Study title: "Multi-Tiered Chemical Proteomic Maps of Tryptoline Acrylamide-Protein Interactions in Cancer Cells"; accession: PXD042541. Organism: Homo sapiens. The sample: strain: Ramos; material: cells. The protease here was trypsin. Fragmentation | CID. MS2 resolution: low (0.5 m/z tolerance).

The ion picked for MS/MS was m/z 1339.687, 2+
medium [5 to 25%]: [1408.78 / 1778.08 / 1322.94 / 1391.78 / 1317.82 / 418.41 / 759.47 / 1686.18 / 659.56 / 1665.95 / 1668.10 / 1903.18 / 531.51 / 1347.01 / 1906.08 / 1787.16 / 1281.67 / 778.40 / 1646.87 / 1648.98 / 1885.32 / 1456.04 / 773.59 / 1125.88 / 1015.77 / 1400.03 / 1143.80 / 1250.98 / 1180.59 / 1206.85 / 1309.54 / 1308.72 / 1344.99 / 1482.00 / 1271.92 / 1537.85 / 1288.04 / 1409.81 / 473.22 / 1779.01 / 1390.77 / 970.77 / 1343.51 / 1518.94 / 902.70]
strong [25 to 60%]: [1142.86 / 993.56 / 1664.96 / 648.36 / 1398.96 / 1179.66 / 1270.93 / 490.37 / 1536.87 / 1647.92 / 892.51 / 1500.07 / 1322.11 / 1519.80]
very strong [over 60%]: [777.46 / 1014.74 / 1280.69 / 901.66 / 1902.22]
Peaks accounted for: {"490.37": "y4", "648.36": "y6", "777.46": "y7", "892.51": "y8", "993.56": "y9", "1179.66": "y10", "1280.69": "y11", "1408.78": "y12", "1536.87": "y13", "1664.96": "y14", "1778.08": "y15", "1906.08": "y16", "418.41": "b1", "531.51": "b2", "659.56": "b3", "773.59": "b4", "901.66": "b5", "1014.74": "b6", "1142.86": "b7", "1270.93": "b8", "1398.96": "b9", "1500.07": "b10", "1686.18": "b11", "1787.16": "b12", "1902.22": "b13", "759.47": "y7-H2O", "1390.77": "y12-H2O", "1391.78": "y12-NH3", "1519.80": "y13-NH3", "1646.87": "y14-H2O", "1125.88": "b7-NH3", "1482.00": "b10-H2O", "1668.10": "b11-H2O", "778.40": "y7 13C", "902.70": "b5 13C", "1015.77": "b6 13C", "1143.80": "b7 13C", "1180.59": "y10 13C", "1271.92": "b8 13C", "1281.67": "y11 13C", "1400.03": "b9 13C", "1409.81": "y12 13C", "1537.85": "y13 13C", "1665.95": "y14 13C", "1779.01": "y15 13C", "1903.18": "b13 13C"}
Proposed peptide: (+304.21)-LLQNQIQQQTWTDEGTPSMR
Reliability: secure, 99%
Modifications: a TMTpro tag on the N-terminus; Chemical formula: C108[13C]7H185N31[15N]2O38S; Monoisotopic mass: 2677.3455 Da; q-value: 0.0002; Protein: Leucyl-cystinyl aminopeptidase (LNPEP, Q9UIQ6); Location: 798-817; Organism: Homo sapiens; Observed mass: 2677.359 Da; Order not shown by the fragments: G15-T16, P17-R20